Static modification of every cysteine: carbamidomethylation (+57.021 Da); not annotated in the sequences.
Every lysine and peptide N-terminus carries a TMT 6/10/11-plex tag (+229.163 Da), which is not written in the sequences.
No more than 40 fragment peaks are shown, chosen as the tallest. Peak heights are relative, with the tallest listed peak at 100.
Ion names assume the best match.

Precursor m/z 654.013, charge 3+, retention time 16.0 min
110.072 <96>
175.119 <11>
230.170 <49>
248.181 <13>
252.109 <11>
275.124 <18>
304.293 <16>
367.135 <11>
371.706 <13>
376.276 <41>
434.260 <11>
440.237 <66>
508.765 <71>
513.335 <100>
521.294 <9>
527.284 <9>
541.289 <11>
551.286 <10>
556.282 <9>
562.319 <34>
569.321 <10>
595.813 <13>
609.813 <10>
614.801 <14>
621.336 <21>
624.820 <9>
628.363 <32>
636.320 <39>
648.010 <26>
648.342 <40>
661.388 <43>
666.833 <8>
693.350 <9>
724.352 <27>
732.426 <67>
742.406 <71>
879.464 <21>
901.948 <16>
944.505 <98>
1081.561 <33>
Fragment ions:
  376.276 y1 +K
  513.335 y2 +H
  628.363 y3 +D
  742.406 y4 +N
  371.706 y4^2+
  879.464 y5 +H
  440.237 y5^2+
  508.765 y6^2+ +H
  614.801 y8^2+ +PD
  434.260 b2 +GF
  562.319 b3 +Q
  661.388 b4 +V
  732.426 b5 +A
  944.505 b7 +PD
  1081.561 b8 +H
  541.289 b8^2+
  609.813 b9^2+ +H
  666.833 b10^2+ +N
  724.352 b11^2+ +D
  648.010 parent-18^3+
  648.342 parent-17^3+
  252.109 HN internal
  275.124 HH internal
  367.135 HND internal
  110.072 imm H
  230.170 cleaved tag
First choice: GFQVAPDHHNDHK
Confidence: 0.99
Modified residues: only the fixed ones; Theoretical neutral mass: 1959.0117 Da; Matched intensity: 84%; Bonds covered: 10 of 12; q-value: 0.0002; From protein: Cytoplasmic aconitate hydratase (Aco1, Q63270); Location: 401-413

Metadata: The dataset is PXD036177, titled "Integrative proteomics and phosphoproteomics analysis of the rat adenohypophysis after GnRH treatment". Biological source: Rattus norvegicus. Proteins were digested with trypsin. Which instrument and fragmentation? Q Exactive HF and HCD.